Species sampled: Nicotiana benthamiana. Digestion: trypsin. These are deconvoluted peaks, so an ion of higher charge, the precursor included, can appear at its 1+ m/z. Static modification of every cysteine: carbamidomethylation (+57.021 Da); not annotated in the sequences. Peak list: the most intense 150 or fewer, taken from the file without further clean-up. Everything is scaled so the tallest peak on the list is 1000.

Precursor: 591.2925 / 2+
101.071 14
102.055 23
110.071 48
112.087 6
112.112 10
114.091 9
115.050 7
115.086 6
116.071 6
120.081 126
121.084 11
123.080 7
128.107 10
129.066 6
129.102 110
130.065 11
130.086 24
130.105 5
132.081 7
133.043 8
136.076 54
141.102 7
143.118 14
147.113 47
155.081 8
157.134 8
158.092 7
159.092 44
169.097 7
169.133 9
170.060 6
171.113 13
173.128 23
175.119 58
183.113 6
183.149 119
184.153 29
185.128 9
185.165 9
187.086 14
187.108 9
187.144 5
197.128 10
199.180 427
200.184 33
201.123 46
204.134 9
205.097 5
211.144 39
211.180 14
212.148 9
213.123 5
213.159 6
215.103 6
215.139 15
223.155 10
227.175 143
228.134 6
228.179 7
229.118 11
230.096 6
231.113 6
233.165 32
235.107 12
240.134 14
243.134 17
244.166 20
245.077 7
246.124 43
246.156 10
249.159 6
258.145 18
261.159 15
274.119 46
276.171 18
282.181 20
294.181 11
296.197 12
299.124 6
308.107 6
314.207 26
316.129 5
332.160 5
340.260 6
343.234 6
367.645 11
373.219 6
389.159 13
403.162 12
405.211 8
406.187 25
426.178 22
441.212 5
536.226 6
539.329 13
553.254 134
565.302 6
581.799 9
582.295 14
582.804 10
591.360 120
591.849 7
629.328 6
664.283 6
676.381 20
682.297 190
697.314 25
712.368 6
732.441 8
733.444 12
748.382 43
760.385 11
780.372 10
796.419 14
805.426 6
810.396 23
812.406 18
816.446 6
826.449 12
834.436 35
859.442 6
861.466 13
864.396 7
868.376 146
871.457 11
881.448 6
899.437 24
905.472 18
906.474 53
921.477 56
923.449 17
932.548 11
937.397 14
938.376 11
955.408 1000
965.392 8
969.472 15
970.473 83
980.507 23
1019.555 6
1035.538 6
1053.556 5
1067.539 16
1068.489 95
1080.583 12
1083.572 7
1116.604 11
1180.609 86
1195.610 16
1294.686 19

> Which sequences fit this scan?
1. IISWEFCAR [95%]

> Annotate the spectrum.
955.408 [y7]; 199.180 [a2]; 682.297 [y5]; 868.376 [y6]; 227.175 [b2]; 553.254 [y4]; 120.081 [Imm-F]; 1068.489 [y8]; 175.119 [y1]; 201.123 [IS internal]; 274.119 [SW internal]; 159.092 [Imm-W]; 246.124 [SW-CO internal]; 200.184 [a2 iso1]; 314.207 [b3]; 406.187 [y3]; 102.055 [Imm-E]; 173.128 [IS-CO internal]; 426.178 [y6-NH3 2+]; 937.397 [y7-H2O]; 389.159 [y3-NH3]; 403.162 [SWE internal]; 296.197 [b3-H2O]; 121.084 [Imm-F iso1]; 938.376 [y7-NH3]; 246.156 [y2]; 133.043 [Imm-C(cam)]; 228.179 [b2 iso1]; 158.092 [y1-NH3]; 112.087 [Imm-R-NH3]; 308.107 [FC internal]; 664.283 [y5-H2O]; 536.226 [y4-NH3]; 629.328 [b5]; 183.113 [IS-H2O internal]; 316.129 [WE internal]

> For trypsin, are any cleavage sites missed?
The peptide contains none.

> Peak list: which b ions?
b2, b3 and b5.

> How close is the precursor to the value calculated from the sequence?
From the calculated m/z, 591.2922, an error of +0.5 ppm follows.

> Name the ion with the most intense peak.
For m/z 955.408, the assignment is y7: the last 7 residues (SWEFCAR), charge 1+.